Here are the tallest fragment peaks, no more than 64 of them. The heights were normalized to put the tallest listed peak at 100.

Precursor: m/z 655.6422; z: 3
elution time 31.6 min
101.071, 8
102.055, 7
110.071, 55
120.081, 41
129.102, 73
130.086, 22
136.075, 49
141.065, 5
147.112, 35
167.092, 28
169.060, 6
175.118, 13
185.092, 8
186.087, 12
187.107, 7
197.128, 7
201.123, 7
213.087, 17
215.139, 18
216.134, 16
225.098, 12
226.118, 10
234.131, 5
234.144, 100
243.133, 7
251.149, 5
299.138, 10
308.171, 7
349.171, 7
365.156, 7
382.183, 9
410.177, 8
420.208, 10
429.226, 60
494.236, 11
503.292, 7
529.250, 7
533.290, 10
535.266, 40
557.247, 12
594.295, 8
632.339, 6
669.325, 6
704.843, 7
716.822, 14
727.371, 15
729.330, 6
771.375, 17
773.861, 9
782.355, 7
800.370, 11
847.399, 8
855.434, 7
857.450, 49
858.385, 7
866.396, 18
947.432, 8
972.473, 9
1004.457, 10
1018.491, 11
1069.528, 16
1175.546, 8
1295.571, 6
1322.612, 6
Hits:
* ANSHFATAFYQH(cam)LADSK - 75%
Marked peaks: {"101.071": "imm Q", "110.071": "imm H", "120.081": "imm F", "129.102": "y1-H2O", "130.086": "y1-NH3", "136.075": "imm Y", "147.112": "y1", "169.060": "b2-NH3", "186.087": "b2", "216.134": "y2-H2O", "225.098": "SH internal", "234.144": "y2", "308.171": "H(cam)L internal", "349.171": "y3", "382.183": "a4", "410.177": "b4", "420.208": "y4", "494.236": "H(cam)LAD internal", "529.250": "a5", "533.290": "y5", "557.247": "b5", "669.325": "y11++", "704.843": "y12++", "716.822": "b12++", "727.371": "y6", "729.330": "b7", "782.355": "b8-H2O", "800.370": "b8", "855.434": "y7", "866.396": "b15++", "947.432": "b9", "1018.491": "y8"}

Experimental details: Species listed for the study: Homo sapiens and Mycobacterium tuberculosis H37Rv. Cleavage enzyme: trypsin. Recorded on Q Exactive HF-X.